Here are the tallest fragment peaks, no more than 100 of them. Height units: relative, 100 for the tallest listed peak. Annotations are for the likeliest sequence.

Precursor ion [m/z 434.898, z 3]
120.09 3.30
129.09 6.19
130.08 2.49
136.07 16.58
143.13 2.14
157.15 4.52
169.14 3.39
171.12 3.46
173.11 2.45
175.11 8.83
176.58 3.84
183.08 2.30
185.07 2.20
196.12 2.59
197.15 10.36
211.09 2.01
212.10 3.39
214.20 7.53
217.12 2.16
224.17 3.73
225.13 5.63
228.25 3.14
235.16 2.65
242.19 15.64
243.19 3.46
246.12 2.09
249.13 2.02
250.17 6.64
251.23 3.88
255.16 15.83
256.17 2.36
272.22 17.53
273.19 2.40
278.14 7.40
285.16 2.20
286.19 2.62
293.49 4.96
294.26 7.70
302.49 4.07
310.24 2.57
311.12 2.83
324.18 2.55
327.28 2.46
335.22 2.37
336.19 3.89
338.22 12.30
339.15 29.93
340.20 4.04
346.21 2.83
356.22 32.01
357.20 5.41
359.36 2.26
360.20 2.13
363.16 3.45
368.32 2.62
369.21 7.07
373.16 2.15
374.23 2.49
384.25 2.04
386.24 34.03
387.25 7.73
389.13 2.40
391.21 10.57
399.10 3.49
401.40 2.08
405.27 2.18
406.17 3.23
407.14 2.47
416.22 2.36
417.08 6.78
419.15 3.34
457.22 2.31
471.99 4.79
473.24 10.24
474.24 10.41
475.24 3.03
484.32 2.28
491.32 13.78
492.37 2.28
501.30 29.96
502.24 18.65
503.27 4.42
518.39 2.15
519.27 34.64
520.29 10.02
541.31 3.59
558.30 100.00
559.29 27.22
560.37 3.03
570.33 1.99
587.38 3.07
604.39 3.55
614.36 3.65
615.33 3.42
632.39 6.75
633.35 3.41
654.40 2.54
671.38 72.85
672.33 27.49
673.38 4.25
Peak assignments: 558.30 = y5, 671.38 = y6, 519.27 = b4, 386.24 = y3, 356.22 = b3, 501.30 = y4, 339.15 = b3-NH3, 672.33 = y6 13C, 559.29 = y5 13C, 272.22 = y2, 136.07 = imm(Y), 255.16 = y2-NH3, 242.19 = b2, 491.32 = a4, 338.22 = b3-H2O, 474.24 = y8²⁺, 520.29 = b4 13C, 175.11 = y1, 387.25 = y3 13C, 214.20 = a2, 632.39 = b5, 357.20 = b3 13C, 633.35 = b5 13C
Possible identities:
  QINYILGDNPR [firm, 99%]
Formula: C57H91N17O18 | Calculated monoisotopic mass: 1301.6728 Da | Share of listed intensity explained: 65% | Bonds covered: 9 of 10 | From protein: Glucanase (Ccel_0734, B8I7V6) | Location: 403-413 | Protein's organism: Ruminiclostridium cellulolyticum | Precursor neutral mass: 1301.672 Da | Order not fixed by the main ion series: Q1-I2

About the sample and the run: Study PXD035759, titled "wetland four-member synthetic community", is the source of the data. Experimental condition: organism: Ruminiclostridium cellulolyticum + Desulfovibrio vulgaris + Methanospirillum hungatei + Methanosaeta concilii; strain: H10 + Hildenborough + JF-1 + GP6; material: cells (quad-culture cell pellet); medium: modified VM medium with 10 g/L cellulose. Proteins were cut into peptides with trypsin. Instrument: LTQ Orbitrap Elite (fragmentation by HCD). MS2 resolution: low (0.5 m/z tolerance).